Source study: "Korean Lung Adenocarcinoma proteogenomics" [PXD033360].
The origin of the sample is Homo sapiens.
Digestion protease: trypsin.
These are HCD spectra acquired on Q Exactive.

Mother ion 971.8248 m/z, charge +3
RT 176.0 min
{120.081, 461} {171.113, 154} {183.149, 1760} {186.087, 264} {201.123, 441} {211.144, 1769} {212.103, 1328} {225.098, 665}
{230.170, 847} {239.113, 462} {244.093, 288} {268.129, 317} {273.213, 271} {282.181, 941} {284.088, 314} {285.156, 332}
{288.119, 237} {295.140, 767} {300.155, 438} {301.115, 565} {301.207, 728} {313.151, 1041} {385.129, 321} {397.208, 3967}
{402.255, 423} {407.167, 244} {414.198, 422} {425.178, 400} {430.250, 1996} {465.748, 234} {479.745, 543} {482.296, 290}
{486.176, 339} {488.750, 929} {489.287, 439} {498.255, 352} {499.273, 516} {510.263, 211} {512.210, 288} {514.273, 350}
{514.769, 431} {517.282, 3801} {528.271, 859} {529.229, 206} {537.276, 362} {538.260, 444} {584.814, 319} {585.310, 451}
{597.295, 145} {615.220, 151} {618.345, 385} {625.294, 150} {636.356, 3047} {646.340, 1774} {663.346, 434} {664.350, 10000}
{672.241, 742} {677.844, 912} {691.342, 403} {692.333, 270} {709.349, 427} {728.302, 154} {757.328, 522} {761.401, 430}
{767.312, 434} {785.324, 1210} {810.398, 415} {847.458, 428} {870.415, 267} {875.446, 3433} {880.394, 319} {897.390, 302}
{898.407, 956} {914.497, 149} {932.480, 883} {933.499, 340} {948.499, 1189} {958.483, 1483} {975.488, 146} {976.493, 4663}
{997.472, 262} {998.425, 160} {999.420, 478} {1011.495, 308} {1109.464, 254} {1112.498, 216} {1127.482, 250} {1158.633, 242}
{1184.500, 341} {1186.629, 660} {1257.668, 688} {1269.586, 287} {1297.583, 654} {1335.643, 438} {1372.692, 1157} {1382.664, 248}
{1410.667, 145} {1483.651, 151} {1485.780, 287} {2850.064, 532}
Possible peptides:
  [TMT6plex]-AESFPNTPLADLGQDVIC[Carbamidomethyl]SHTEGLI - probable, 90%
PTMs: a TMT 6/10/11-plex tag on the N-terminus and carbamidomethylation on C18
Chemical formula: C124[13C]4H202N31[15N]O43S
Monoisotopic mass: 2912.4429 Da
Precursor error: +3.3 ppm
Share of listed intensity explained: 72%
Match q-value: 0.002
Protein: Mucin-5AC (MUC5AC, P98088)
Taxon: Homo sapiens
Precursor neutral mass: 2912.453 Da
Assigned peaks: 120.081 = imm F, 171.113 = internal LG, 183.149 = internal PL-CO, 186.087 = internal GQ, 211.144 = internal PL, 212.103 = internal PN, 225.098 = internal SH, 230.170 = intact tag, 239.113 = internal HT, 244.093 = internal QD, 273.213 = a1, 282.181 = internal PLA, 288.119 = internal TEG, 295.140 = internal PNT-H2O, 300.155 = internal LAD, 301.115 = internal GQD, 301.207 = b1, 313.151 = internal PNT, 385.129 = internal C[Carbamidomethyl]SH, 397.208 = internal PLAD, 402.255 = a2, 414.198 = internal DLGQ, 425.178 = internal HTEG, 430.250 = b2, 486.176 = internal C[Carbamidomethyl]SHT, 489.287 = a3, 499.273 = b3-H2O, 517.282 = b3, 636.356 = a4, 646.340 = b4-H2O, 664.350 = b4, 761.401 = b5, 875.446 = b6, 898.407 = y8-H2O, 948.499 = a7, 958.483 = b7-H2O, 976.493 = b7, 1011.495 = y9-H2O, 1158.633 = a9, 1186.629 = b9, 1257.668 = b10, 1372.692 = b11, 1382.664 = b24-H2O(2+), 1410.667 = y13-H2O, 1485.780 = b12